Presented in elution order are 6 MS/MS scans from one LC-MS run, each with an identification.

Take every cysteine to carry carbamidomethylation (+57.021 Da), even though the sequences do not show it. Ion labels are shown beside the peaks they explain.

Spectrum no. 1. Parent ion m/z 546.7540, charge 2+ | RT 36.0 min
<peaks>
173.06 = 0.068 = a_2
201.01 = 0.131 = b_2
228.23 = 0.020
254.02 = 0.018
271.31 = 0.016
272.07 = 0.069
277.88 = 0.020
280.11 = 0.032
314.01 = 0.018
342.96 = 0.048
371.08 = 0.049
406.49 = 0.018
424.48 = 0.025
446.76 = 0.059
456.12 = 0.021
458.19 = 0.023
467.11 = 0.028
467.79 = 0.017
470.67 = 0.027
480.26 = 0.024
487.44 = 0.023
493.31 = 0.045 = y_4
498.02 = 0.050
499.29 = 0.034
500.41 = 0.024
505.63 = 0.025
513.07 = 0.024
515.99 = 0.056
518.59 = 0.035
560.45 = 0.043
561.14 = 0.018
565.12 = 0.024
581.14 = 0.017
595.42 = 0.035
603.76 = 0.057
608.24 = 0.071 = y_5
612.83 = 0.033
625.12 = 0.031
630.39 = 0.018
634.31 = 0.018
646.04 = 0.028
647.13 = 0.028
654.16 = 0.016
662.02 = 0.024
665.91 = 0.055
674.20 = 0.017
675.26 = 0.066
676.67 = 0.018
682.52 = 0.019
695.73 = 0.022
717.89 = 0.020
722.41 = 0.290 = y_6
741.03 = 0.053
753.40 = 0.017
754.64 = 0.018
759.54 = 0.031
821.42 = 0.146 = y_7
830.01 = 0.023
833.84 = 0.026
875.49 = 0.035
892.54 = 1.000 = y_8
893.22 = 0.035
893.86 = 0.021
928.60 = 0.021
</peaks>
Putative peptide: TVAVNDCDAK 99%
Modifications: only the fixed ones | Error: +1.6 ppm | Explained intensity: 51% | Cleavages seen: 5 of 9 | Source protein: Transporter (SLC6A11, E1BPI1) | Taxon: Bos taurus | Precursor neutral mass: 1091.493 Da

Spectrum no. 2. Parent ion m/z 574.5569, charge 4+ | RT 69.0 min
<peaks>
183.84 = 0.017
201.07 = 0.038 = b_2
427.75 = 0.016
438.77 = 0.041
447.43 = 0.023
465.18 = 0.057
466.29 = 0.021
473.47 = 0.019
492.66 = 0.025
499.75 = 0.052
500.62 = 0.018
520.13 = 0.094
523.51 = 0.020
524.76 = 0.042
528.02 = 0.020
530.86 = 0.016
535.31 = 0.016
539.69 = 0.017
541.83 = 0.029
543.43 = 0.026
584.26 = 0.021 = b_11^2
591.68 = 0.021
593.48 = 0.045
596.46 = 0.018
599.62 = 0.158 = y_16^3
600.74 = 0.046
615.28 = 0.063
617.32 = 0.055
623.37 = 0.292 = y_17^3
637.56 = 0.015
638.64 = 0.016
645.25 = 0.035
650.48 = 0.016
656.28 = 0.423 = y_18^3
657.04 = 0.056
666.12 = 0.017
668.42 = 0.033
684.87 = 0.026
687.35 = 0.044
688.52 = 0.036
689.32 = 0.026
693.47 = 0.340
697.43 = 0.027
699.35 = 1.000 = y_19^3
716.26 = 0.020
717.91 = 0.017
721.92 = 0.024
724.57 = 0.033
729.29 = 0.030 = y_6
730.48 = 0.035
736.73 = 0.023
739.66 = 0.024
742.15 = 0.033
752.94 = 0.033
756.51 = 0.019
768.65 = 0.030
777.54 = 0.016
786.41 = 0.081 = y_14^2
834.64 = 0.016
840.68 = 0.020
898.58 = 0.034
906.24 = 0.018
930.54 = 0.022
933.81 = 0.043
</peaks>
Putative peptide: AEEVAPKEELAAEAKVEKPEK 98%
Modifications: none | Error: -0.9 ppm | Explained intensity: 51% | Cleavages seen: 7 of 20 | Source protein: Neurofilament medium polypeptide (NEFM, O77788) | Taxon: Bos taurus | Precursor neutral mass: 2294.198 Da

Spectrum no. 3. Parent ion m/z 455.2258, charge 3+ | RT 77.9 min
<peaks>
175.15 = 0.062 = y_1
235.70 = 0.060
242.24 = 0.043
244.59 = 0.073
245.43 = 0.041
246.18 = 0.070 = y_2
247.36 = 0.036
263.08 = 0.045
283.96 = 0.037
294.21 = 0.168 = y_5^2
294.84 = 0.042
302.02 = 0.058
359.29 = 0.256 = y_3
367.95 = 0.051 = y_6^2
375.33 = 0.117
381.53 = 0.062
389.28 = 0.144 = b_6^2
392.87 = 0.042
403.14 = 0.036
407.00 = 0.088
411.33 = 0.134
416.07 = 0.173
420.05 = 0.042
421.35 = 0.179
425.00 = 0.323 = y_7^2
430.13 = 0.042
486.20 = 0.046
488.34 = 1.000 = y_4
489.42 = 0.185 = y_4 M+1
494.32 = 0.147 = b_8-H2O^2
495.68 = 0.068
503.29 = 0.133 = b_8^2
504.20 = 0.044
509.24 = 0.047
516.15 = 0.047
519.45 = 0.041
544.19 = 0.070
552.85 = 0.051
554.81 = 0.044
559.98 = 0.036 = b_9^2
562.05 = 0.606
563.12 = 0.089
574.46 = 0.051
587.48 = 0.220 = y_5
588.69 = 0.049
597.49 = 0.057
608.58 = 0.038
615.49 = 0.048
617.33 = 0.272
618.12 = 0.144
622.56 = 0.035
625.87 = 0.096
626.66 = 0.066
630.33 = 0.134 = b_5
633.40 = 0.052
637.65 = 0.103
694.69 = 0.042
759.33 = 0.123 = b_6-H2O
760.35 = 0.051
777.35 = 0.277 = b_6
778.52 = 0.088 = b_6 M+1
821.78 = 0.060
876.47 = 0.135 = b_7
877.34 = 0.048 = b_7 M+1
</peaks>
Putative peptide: ERNDDFVEIAR 99%
Modifications: none | Error: +2.0 ppm | Explained intensity: 50% | Cleavages seen: 7 of 10 | Source protein: Synaptojanin-1 (SYNJ1, A0A3Q1MIH5) | Taxon: Bos taurus | Precursor neutral mass: 1362.656 Da

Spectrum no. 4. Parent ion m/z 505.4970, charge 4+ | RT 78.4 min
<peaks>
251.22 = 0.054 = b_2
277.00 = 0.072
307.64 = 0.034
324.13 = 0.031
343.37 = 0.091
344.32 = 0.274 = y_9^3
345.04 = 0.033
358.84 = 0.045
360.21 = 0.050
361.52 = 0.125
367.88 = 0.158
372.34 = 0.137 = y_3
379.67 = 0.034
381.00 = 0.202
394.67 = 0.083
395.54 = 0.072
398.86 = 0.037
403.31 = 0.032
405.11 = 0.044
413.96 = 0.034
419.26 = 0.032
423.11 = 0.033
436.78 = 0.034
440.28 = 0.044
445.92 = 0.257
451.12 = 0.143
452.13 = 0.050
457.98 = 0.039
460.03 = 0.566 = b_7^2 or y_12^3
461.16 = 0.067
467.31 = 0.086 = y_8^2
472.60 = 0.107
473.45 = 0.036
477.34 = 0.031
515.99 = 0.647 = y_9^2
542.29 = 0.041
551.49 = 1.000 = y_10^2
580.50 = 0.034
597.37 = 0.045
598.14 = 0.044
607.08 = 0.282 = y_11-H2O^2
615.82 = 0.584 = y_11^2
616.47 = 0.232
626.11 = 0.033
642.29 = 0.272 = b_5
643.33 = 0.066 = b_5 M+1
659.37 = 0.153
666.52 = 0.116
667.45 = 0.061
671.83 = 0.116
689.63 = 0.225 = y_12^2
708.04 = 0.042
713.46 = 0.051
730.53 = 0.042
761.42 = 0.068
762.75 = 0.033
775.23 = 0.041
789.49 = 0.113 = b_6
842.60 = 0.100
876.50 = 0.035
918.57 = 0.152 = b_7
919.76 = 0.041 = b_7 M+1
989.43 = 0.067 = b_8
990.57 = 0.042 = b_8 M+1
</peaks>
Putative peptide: LHEVYFEAPTCQGDPKK 90%
Modifications: only the fixed ones | Error: +1.1 ppm | Explained intensity: 58% | Cleavages seen: 7 of 16 | Source protein: Synaptophysin (SYP, P20488) | Taxon: Bos taurus | Precursor neutral mass: 2017.959 Da

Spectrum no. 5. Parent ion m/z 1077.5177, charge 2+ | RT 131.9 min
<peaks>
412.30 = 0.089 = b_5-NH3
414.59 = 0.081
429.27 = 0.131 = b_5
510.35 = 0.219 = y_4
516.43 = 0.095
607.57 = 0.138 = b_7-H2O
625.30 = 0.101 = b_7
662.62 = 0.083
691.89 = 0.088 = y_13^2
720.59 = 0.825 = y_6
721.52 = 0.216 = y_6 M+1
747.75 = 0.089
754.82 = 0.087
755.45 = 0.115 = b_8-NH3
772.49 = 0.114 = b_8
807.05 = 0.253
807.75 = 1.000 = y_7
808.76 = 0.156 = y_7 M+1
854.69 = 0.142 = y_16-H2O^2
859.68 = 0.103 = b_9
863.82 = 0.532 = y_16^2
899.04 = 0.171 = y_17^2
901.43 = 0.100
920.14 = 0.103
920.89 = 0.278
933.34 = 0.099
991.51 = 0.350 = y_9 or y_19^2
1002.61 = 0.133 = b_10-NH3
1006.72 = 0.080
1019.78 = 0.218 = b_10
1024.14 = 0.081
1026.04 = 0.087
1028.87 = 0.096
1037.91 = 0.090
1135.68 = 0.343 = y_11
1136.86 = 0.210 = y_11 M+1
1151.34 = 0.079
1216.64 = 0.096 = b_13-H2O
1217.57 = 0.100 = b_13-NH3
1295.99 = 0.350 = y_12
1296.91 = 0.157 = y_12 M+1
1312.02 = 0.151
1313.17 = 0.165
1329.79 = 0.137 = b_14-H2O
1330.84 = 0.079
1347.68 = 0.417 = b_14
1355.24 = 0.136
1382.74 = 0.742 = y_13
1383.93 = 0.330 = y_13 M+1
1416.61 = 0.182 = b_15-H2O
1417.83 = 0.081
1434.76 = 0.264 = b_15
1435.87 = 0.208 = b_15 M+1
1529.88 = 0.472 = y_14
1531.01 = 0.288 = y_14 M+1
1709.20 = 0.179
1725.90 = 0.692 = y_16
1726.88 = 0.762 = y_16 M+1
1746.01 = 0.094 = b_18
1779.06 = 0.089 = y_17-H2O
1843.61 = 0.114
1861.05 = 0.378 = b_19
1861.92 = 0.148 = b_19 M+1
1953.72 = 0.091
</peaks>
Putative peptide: GDGQAPVFSCGSALSPITDFK 99%
Modifications: only the fixed ones | Error: +5.1 ppm | Explained intensity: 80% | Cleavages seen: 11 of 20 | Source protein: A-type potassium channel modulatory protein DPP6 (DPP6, P42659) | Taxon: Bos taurus | Precursor neutral mass: 2153.021 Da

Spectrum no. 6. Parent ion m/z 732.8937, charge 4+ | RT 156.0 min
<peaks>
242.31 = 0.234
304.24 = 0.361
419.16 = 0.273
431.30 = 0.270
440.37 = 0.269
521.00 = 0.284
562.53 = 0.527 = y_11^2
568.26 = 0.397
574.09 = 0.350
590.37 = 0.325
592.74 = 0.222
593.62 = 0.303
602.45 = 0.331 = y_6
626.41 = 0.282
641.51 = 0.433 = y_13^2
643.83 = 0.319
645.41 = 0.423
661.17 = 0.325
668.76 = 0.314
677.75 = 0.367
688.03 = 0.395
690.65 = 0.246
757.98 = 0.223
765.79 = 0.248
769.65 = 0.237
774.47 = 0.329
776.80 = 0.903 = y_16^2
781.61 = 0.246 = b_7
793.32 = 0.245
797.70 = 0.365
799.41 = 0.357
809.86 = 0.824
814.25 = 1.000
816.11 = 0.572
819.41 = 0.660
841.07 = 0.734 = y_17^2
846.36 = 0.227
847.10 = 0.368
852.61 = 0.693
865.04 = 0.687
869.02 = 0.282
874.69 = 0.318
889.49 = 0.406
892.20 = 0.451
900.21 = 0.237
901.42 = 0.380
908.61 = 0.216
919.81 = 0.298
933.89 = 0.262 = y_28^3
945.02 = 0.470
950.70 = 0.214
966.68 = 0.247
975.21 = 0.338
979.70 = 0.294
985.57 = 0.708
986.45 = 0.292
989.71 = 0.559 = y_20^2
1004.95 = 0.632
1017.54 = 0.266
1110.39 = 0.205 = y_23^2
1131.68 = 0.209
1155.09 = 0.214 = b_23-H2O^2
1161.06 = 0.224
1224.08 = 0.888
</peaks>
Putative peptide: ELLQPEAAVALLEAQAGTGHVIDPATSAR 90%
Modifications: none | Error: +3.6 ppm | Explained intensity: 18% | Cleavages seen: 9 of 28 | Source protein: Plectin (PLEC, A0A3Q1MRS3) | Taxon: Bos taurus | Precursor neutral mass: 2927.546 Da

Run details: The sample was obtained from Bos taurus. Conditions of this sample: material: brain cortex; health: healthy; treatment: adult (7-12 years). Protease used: trypsin. Run on LTQ Orbitrap, fragmented with CID. The fragment scans are low resolution (about ±0.5 m/z).